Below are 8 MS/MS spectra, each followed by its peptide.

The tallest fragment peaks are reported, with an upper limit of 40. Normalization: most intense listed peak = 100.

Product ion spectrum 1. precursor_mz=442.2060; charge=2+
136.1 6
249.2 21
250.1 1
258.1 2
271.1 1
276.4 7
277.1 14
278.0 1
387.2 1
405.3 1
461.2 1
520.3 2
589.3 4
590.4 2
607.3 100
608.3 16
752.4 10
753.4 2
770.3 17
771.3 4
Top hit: IYSDEEK - 99%
Peaks accounted for:
136.1 6 Imm-Y
249.2 21 a2
250.1 1 unknown
258.1 2 y2-H2O
271.1 1 unknown
276.4 7 y2
277.1 14 b2
278.0 1 unknown
387.2 1 unknown
405.3 1 y3
461.2 1 b4-H2O
520.3 2 unknown
589.3 4 y5-H2O
590.4 2 unknown
607.3 100 y5
608.3 16 unknown
752.4 10 y6-H2O
753.4 2 unknown
770.3 17 y6
771.3 4 y6 isotope

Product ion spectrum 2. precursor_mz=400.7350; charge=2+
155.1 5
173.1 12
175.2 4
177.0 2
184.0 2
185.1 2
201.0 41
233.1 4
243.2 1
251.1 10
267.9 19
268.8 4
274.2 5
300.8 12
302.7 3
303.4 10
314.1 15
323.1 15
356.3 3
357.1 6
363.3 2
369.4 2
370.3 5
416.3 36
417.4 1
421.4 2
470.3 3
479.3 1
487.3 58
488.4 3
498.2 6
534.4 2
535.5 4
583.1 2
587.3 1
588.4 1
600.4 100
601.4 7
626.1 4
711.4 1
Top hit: AELALQR - 99%
Peaks accounted for:
155.1 5 unknown
173.1 12 a2
175.2 4 y1
177.0 2 unknown
184.0 2 unknown
185.1 2 unknown
201.0 41 b2
233.1 4 unknown
243.2 1 unknown
251.1 10 unknown
267.9 19 unknown
268.8 4 unknown
274.2 5 unknown
300.8 12 y5^2+
302.7 3 unknown
303.4 10 y2
314.1 15 b3
323.1 15 unknown
356.3 3 unknown
357.1 6 a4
363.3 2 unknown
369.4 2 unknown
370.3 5 unknown
416.3 36 y3
417.4 1 y3 isotope
421.4 2 unknown
470.3 3 unknown
479.3 1 unknown
487.3 58 y4
488.4 3 y4 isotope
498.2 6 b5
534.4 2 unknown
535.5 4 unknown
583.1 2 unknown
587.3 1 unknown
588.4 1 unknown
600.4 100 y5
601.4 7 y5 isotope
626.1 4 b6
711.4 1 unknown

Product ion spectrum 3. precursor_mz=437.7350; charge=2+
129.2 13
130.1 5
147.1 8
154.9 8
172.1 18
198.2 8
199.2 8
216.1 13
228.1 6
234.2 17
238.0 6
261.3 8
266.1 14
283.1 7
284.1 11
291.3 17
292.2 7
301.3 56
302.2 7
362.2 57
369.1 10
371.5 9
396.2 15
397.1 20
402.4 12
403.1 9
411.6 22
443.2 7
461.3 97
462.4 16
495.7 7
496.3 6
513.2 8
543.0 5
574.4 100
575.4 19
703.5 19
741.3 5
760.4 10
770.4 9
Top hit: NGEIVTNK - 99%
Peaks accounted for:
129.2 13 y1-H2O
130.1 5 unknown
147.1 8 y1
154.9 8 unknown
172.1 18 b2
198.2 8 unknown
199.2 8 unknown
216.1 13 unknown
228.1 6 unknown
234.2 17 unknown
238.0 6 unknown
261.3 8 y2
266.1 14 unknown
283.1 7 b3-H2O
284.1 11 b3-NH3
291.3 17 unknown
292.2 7 unknown
301.3 56 b3
302.2 7 unknown
362.2 57 y3
369.1 10 unknown
371.5 9 unknown
396.2 15 b4-H2O
397.1 20 unknown
402.4 12 unknown
403.1 9 unknown
411.6 22 unknown
443.2 7 y4-H2O
461.3 97 y4
462.4 16 y4 isotope
495.7 7 unknown
496.3 6 b5-NH3
513.2 8 b5
543.0 5 unknown
574.4 100 y5
575.4 19 y5 isotope
703.5 19 y6
741.3 5 unknown
760.4 10 y7
770.4 9 unknown

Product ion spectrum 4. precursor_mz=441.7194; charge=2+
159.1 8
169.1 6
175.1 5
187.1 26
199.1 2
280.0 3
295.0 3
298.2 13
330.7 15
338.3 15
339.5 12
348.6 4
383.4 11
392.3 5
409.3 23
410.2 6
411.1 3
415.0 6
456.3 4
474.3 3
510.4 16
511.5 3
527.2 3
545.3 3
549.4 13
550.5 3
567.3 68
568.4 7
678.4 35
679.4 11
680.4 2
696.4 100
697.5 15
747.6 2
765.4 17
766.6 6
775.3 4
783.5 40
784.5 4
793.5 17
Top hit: VSEGTAYR - 99%
Peaks accounted for:
159.1 8 unknown
169.1 6 b2-H2O
175.1 5 y1
187.1 26 b2
199.1 2 unknown
280.0 3 unknown
295.0 3 unknown
298.2 13 b3-H2O
330.7 15 unknown
338.3 15 y2
339.5 12 unknown
348.6 4 unknown
383.4 11 y7-H2O^2+
392.3 5 unknown
409.3 23 y3
410.2 6 y3 isotope
411.1 3 unknown
415.0 6 unknown
456.3 4 b5-H2O
474.3 3 b5
510.4 16 y4
511.5 3 y4 isotope
527.2 3 b6-H2O
545.3 3 b6
549.4 13 y5-H2O
550.5 3 y5-H2O isotope
567.3 68 y5
568.4 7 y5 isotope
678.4 35 unknown
679.4 11 unknown
680.4 2 unknown
696.4 100 y6
697.5 15 y6 isotope
747.6 2 unknown
765.4 17 y7-H2O
766.6 6 y7-H2O isotope
775.3 4 unknown
783.5 40 y7
784.5 4 y7 isotope
793.5 17 unknown

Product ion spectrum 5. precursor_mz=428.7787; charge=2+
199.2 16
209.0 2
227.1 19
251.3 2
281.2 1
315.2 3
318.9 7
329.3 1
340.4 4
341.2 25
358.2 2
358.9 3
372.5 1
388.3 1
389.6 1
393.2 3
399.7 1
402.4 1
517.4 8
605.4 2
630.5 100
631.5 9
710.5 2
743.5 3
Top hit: LIIEIQK - 99%
Peaks accounted for:
199.2 16 a2
209.0 2 unknown
227.1 19 b2
251.3 2 unknown
281.2 1 unknown
315.2 3 unknown
318.9 7 unknown
329.3 1 unknown
340.4 4 b3
341.2 25 unknown
358.2 2 unknown
358.9 3 unknown
372.5 1 unknown
388.3 1 unknown
389.6 1 unknown
393.2 3 unknown
399.7 1 unknown
402.4 1 unknown
517.4 8 y4
605.4 2 unknown
630.5 100 y5
631.5 9 y5 isotope
710.5 2 b6
743.5 3 y6

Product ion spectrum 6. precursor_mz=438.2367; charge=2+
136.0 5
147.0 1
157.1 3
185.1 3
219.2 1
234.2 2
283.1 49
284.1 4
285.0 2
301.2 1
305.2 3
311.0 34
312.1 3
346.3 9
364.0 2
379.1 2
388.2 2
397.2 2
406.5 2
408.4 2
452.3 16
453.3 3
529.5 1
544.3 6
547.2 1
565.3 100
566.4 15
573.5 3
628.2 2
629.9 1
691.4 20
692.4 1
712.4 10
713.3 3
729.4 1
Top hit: YFIFASK - 99%
Peaks accounted for:
136.0 5 unknown
147.0 1 unknown
157.1 3 unknown
185.1 3 unknown
219.2 1 unknown
234.2 2 unknown
283.1 49 a2
284.1 4 unknown
285.0 2 unknown
301.2 1 unknown
305.2 3 y3
311.0 34 b2
312.1 3 unknown
346.3 9 unknown
364.0 2 unknown
379.1 2 unknown
388.2 2 unknown
397.2 2 unknown
406.5 2 unknown
408.4 2 unknown
452.3 16 y4
453.3 3 y4 isotope
529.5 1 unknown
544.3 6 unknown
547.2 1 unknown
565.3 100 y5
566.4 15 y5 isotope
573.5 3 unknown
628.2 2 unknown
629.9 1 unknown
691.4 20 unknown
692.4 1 unknown
712.4 10 y6
713.3 3 y6 isotope
729.4 1 b6

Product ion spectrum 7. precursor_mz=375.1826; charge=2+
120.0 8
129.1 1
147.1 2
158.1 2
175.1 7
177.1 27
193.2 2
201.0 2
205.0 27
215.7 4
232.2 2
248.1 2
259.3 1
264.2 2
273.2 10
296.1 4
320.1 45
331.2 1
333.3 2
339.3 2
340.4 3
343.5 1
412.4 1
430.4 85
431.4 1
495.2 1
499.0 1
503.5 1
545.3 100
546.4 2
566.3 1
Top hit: GFDPTGR - 98%
Peaks accounted for:
120.0 8 Imm-F
129.1 1 unknown
147.1 2 unknown
158.1 2 unknown
175.1 7 y1
177.1 27 a2
193.2 2 unknown
201.0 2 unknown
205.0 27 b2
215.7 4 y4^2+
232.2 2 unknown
248.1 2 unknown
259.3 1 unknown
264.2 2 unknown
273.2 10 y5^2+
296.1 4 unknown
320.1 45 b3
331.2 1 unknown
333.3 2 y3
339.3 2 unknown
340.4 3 unknown
343.5 1 unknown
412.4 1 unknown
430.4 85 y4
431.4 1 y4 isotope
495.2 1 unknown
499.0 1 unknown
503.5 1 unknown
545.3 100 y5
546.4 2 y5 isotope
566.3 1 unknown

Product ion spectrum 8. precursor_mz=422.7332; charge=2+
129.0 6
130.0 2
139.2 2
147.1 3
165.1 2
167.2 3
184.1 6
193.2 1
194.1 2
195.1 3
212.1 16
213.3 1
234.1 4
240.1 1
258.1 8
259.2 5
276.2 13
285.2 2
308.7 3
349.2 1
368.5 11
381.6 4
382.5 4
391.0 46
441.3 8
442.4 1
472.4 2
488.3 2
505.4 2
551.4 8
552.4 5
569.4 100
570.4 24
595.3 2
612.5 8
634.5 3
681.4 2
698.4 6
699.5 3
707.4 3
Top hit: M[+15.9949]KPPVEK - 95%
Peaks accounted for:
129.0 6 unknown
130.0 2 unknown
139.2 2 unknown
147.1 3 y1
165.1 2 unknown
167.2 3 unknown
184.1 6 unknown
193.2 1 unknown
194.1 2 unknown
195.1 3 unknown
212.1 16 unknown
213.3 1 unknown
234.1 4 unknown
240.1 1 unknown
258.1 8 unknown
259.2 5 unknown
276.2 13 y2 or b2
285.2 2 unknown
308.7 3 unknown
349.2 1 unknown
368.5 11 unknown
381.6 4 unknown
382.5 4 unknown
391.0 46 unknown
441.3 8 unknown
442.4 1 unknown
472.4 2 y4
488.3 2 unknown
505.4 2 unknown
551.4 8 b5-H2O or y5-H2O
552.4 5 unknown
569.4 100 y5
570.4 24 y5 isotope
595.3 2 unknown
612.5 8 unknown
634.5 3 unknown
681.4 2 b6-NH3
698.4 6 b6
699.5 3 b6 isotope
707.4 3 unknown

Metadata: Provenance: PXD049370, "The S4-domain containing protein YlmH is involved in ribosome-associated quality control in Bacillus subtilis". Sample origin: Bacillus subtilis subsp. subtilis str. 168. The study looks for new ribosome rescue factors in Bacillus subtilis and identifies YlmH as a ribosome-associated quality control factor. Proteomics of anti-FLAG pull-downs (YlmH-FLAG, other tagged proteins and an untagged control) confirmed that YlmH co-purifies with 50S ribosomal subunit proteins. Proteins were digested with trypsin. Mass spectrometer: Q Exactive Plus. Fragment m/z values are accurate only to about 0.5.